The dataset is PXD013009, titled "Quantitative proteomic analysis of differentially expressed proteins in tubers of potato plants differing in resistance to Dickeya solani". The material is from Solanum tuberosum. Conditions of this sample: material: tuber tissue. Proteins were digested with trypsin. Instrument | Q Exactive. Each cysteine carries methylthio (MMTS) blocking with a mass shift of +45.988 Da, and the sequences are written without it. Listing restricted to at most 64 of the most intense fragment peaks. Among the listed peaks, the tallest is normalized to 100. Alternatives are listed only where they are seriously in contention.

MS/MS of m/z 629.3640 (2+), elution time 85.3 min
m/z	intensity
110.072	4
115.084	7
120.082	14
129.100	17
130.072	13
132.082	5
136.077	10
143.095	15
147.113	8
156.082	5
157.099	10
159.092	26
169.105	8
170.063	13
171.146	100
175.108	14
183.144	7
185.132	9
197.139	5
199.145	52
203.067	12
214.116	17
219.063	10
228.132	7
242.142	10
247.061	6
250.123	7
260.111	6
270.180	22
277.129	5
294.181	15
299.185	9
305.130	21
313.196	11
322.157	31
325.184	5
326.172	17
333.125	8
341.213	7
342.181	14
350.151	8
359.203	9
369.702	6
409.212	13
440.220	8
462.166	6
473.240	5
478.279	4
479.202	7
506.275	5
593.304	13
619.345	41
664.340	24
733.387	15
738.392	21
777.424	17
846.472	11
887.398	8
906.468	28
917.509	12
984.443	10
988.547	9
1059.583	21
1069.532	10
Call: VVAAALNPIDFK
Reliability: 99%
Formula: C59H96N14O16; Mass error: +0.5 ppm; Neutral mass: 1256.713 Da; Residues the ladder does not order: P8-I9
Interpreted peaks:
147.11 → y1+
294.18 → y2+
409.21 → y3+
619.35 → y5+
733.39 → y6+
846.47 → y7+
917.51 → y8+
988.55 → y9+
1059.58 → y10+
199.15 → b2+
270.18 → b3+
325.18 → int(LNP)
326.17 → int(PID)
473.24 → int(PIDF)
120.08 → imm. F
Probable second peptide in the scan: WYEIASFPSR, charge 2, m/z 628.31; its peaks: b2+ 350.15, y3+ 359.20, y4+ 506.28, y5+ 593.30, y6+ 664.34, y7+ 777.42, y8+ 906.47, y9+ 1069.53